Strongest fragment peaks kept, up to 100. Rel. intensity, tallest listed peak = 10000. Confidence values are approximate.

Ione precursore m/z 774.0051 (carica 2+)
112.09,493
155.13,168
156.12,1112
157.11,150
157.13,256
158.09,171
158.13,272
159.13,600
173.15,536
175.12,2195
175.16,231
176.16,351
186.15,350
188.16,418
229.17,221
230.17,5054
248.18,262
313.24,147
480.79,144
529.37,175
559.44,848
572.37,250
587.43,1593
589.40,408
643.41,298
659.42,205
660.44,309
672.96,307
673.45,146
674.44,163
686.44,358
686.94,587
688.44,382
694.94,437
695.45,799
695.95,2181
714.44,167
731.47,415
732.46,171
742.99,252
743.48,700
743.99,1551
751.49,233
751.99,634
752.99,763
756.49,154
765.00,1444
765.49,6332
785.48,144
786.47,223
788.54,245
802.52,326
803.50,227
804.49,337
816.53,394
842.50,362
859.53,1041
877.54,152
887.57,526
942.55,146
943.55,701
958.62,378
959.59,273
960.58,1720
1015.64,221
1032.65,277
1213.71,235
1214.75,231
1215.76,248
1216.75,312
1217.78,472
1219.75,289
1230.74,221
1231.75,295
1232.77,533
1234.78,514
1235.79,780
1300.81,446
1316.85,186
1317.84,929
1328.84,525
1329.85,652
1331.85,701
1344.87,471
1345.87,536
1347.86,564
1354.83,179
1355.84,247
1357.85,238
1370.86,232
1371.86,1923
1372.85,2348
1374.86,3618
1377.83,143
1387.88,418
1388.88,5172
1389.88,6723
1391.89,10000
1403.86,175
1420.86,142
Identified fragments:
112.09: imm. R-NH3
157.11: y1-H2O
158.09: y1-NH3
175.12: y1
230.17: intact tag
480.79: y8++
559.44: a1
572.37: y3-NH3
587.43: b1
589.40: y3
643.41: y4-NH3
660.44: y4
686.94: b8++
714.44: y5-NH3
731.47: y5
765.00: precursor-H2O++
765.49: precursor-NH3++
785.48: y6-NH3
788.54: a4
802.52: y6
816.53: b4
842.50: y7-NH3
859.53: y7
887.57: b5
942.55: y8-H2O
943.55: y8-NH3
958.62: b6
960.58: y8
1015.64: b7
Proposed peptide: [TMT6plex]-K[TMT6plex]TGAAAGK[TMT6plex]R
Certainty: firm
Mods: a TMT 6/10/11-plex tag on the N-terminus, a TMT 6/10/11-plex tag on K1 and a TMT 6/10/11-plex tag on K8
Molecular formula: C59[13C]12H126N17[15N]3O17
Theoretical neutral mass: 1545.9923 Da
Share of listed intensity explained: 32%
Source protein: Histone H1.3 (H1-3, P43277)
Position in protein: 26-34
Organism: Mus musculus
Precursor neutral mass: 1545.996 Da
Order not shown by the fragments: none

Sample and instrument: The specimen is from Mus musculus. Sample conditions: strain: C3H/10T1/2; material: cell lysate; extract: 4xS1m aptamer RNA pulldown, RNase A eluate. Digested with trypsin. Peptides were fragmented with HCD and the spectra were recorded on LTQ Orbitrap Elite.